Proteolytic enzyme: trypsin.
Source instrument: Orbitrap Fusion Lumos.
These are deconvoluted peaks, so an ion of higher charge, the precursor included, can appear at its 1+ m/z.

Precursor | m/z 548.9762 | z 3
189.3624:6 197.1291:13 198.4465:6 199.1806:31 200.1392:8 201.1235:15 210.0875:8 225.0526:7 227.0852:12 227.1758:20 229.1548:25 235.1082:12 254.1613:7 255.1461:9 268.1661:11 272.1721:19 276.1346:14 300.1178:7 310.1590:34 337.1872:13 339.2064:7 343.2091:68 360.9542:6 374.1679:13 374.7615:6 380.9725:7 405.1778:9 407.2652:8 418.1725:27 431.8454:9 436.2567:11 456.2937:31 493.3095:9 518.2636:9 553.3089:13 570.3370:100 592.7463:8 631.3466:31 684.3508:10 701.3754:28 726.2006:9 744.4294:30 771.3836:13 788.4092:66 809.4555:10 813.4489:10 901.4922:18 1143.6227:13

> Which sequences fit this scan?
LLFQELLSMNIAPR
How sure: 0.99
Not ruled out: none

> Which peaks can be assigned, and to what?
199.1806 a2, 201.1235 int LS, 227.1758 b2, 254.1613 y2-H2O, 255.1461 y2-NH3, 272.1721 y2, 276.1346 int FQ, 343.2091 y3, 405.1778 int FQE, 456.2937 y4, 518.2636 int LFQE, 553.3089 y5-NH3, 570.3370 y5, 631.3466 b5, 684.3508 y6-NH3, 701.3754 y6, 744.4294 b6, 771.3836 y7-NH3, 788.4092 y7, 901.4922 y8, 1143.6227 y10

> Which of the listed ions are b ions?
b2, b5 and b6.

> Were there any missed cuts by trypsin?
Zero.

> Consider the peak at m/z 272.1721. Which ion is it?
The signal at m/z 272.1721 is annotated y2: the last 2 residues (PR), charge 1+.